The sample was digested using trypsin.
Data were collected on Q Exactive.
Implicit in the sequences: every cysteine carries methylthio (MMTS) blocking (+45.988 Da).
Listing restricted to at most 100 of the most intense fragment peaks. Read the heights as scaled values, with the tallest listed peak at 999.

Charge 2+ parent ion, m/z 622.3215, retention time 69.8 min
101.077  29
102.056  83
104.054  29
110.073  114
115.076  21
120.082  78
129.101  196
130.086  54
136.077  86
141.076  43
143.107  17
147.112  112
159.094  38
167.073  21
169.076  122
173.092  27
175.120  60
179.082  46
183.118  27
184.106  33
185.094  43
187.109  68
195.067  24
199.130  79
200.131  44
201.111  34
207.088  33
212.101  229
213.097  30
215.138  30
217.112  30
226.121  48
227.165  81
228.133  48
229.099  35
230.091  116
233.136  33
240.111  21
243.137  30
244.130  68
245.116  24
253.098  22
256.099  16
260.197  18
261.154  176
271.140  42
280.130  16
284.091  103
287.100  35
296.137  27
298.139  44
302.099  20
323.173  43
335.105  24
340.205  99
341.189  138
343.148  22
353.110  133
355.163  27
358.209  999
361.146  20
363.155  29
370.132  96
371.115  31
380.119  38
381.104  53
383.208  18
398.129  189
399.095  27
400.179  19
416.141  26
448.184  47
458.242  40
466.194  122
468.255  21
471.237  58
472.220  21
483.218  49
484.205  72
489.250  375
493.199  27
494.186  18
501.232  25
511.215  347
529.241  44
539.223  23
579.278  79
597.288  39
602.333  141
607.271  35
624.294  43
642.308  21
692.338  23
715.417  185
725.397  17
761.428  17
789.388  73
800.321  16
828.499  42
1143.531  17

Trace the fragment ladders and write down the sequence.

The precursor appears at m/z 622.3215 with charge 2+; its neutral mass is 1242.628 Da.

The y series goes from the C-terminus, and its starting value is water plus a proton (19.018):
y1 147.112: +128.094 = K
y2 261.154: +114.042 = N
y3 358.209: +97.055 = P
y4 489.250: +131.041 = M
y5 602.333: +113.083 = L/I
y6 715.417: +113.084 = L/I
y7 828.499: +113.082 = L/I
Subtract the last y ion from the whole peptide (MH+): 415.14 = an open gap

b ladder from the N-terminus, baseline proton = 1.007:
b? 302.099: +301.092 = tentatively D + W, order unknown
b? 416.141: +114.042 = N
b? 642.308: +226.167 = possibly L/I + L/I

The steps fix <301.092>NLLLMPNK, where a mass stands for residues that they leave open. Read L as L or I.

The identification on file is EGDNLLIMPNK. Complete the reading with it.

301.092 = EGD (calculated 301.091)
Peptide mass: 1242.628 Da (calculated).

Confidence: 99%
Fragment annotation: 102.06 = a1+ | 104.05 = immonium M | 129.10 = y1-H2O+ | 130.09 = y1-NH3+ | 147.11 = y1+ | 184.11 = internal PN-CO | 212.10 = internal PN | 228.13 = internal NL | 229.10 = internal MP | 244.13 = y2-NH3+ | 261.15 = y2+ | 284.09 = b3-H2O+ | 287.10 = internal GDN | 302.10 = b3+ | 358.21 = y3+ | 398.13 = b4-H2O+ | 400.18 = internal GDNL | 416.14 = b4+ | 471.24 = y4-H2O+ | 472.22 = y4-NH3+ | 489.25 = y4+ | 511.22 = b5-H2O+ | 602.33 = y5+ | 624.29 = b6-H2O+ | 642.31 = b6+ | 715.42 = y6+ | 828.50 = y7+